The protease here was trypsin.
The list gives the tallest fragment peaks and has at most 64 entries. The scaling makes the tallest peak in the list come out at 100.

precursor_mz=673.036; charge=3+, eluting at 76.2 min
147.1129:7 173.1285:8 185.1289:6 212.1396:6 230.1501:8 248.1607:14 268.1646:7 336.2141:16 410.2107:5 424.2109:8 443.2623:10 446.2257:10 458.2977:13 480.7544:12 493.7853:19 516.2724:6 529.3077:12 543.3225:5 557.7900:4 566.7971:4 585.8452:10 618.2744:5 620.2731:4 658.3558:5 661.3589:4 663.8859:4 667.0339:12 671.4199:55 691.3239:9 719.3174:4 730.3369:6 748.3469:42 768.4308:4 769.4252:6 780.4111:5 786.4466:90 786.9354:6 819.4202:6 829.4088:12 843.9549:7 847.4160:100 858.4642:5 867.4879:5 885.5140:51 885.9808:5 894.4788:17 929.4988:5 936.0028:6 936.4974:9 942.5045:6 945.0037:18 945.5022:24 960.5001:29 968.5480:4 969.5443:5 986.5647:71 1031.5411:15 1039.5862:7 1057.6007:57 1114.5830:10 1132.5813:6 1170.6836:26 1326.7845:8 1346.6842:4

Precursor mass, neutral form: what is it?
By the relation M = (m/z − 1.00728) × 3, M is 2016.086 Da.

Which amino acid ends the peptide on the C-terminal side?
K = lysine.

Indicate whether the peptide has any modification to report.
Nope.

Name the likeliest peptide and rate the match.
1. KTTDSSAGVLATVDGRPITK, probability 99%

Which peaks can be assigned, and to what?
y1	147.1129
y2	248.1607
y4	458.2977
y6	671.4199
y6++	336.2141
y7	786.4466
y8	885.5140
y8++	443.2623
y9	986.5647
y9++	493.7853
y10	1057.6007
y10++	529.3077
y11	1170.6836
y11++	585.8452
y13	1326.7845
y13++	663.8859
y17++	843.9549
y18++	894.4788
y19++	945.0037
b2	230.1501
b4	446.2257
b7	691.3239
b8	748.3469
b9	847.4160
b9++	424.2109
b10	960.5001
b10++	480.7544
b11	1031.5411
b11++	516.2724
b12	1132.5813
b12++	566.7971
b14	1346.6842
b16++	780.4111
b19++	936.0028
y7-H2O	768.4308
y7-NH3	769.4252
y9-H2O	968.5480
y9-NH3	969.5443
y10-H2O	1039.5862
y19-NH3++	936.4974
b2-H2O	212.1396
b8-H2O	730.3369
b9-H2O	829.4088
b12-H2O	1114.5830
b12-H2O++	557.7900
a9	819.4202
parent-H2O+++	667.0339
int LA	185.1289
y19++ M+1	945.5022

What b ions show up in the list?
b2, b4, b7, b8, b9, b10, b11, b12, b14, b16 and b19.

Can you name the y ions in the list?
y1, y2, y4, y6, y7, y8, y9, y10, y11, y13, y17, y18 and y19.